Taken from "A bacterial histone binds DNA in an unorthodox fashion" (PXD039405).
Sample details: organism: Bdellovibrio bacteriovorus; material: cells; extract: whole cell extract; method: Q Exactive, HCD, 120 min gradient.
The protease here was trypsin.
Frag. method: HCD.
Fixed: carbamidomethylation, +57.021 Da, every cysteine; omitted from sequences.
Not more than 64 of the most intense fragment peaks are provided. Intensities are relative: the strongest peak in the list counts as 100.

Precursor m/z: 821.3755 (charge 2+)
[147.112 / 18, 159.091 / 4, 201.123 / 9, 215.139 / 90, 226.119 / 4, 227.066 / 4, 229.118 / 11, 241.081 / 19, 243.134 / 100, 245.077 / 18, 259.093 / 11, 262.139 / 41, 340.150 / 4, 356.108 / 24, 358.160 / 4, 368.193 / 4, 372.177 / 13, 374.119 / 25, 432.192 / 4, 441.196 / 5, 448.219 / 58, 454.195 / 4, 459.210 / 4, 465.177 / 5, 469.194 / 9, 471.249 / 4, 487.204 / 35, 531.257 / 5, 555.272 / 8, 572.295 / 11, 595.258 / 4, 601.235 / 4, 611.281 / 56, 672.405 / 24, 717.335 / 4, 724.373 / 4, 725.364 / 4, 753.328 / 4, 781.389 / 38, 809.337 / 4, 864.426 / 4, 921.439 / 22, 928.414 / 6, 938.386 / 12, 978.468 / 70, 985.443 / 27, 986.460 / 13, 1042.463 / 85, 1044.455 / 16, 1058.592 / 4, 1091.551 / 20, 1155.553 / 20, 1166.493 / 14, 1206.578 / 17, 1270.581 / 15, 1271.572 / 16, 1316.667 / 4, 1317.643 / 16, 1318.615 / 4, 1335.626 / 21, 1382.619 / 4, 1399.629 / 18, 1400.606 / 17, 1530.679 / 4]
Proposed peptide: IEEDLGGM(ox)GLYWDK, probability 99%
Calculated monoisotopic mass: 1640.7392 Da | Precursor error: -1.7 ppm | Backbone bonds with an ion: 12 of 13 | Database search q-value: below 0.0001 | Protein match: Enolase (eno, Q6MPQ2) | Position in protein: 405-418 | Protein's organism: Bdellovibrio bacteriovorus | Order not shown by the fragments: I1-E2
Annotation:
- 243.134: b2
- 215.139: a2
- 1042.463: y9
- 978.468: y9-CH4SO
- 448.219: y3
- 611.281: y4
- 262.139: y2
- 781.389: y6
- 487.204: b4
- 985.443: y8
- 374.119: int EED
- 356.108: int EED-H2O
- 1335.626: y12-CH4SO
- 1091.551: y10-CH4SO
- 1155.553: y10
- 241.081: int EE-H2O
- 245.077: int ED
- 1399.629: y12
- 147.112: y1
- 1206.578: y11-CH4SO
- 1270.581: y11
- 372.177: b3
- 259.093: int EE
- 229.118: int DL
- 201.123: int DL-CO
- 469.194: b4-H2O
- 928.414: y7
- 465.177: int YWD
- 724.373: y5
- 340.150: int EDL-H2O
- 459.210: a4
- 864.426: y7-CH4SO
- 227.066: int ED-H2O
- 159.091: imm. W
- 358.160: int EDL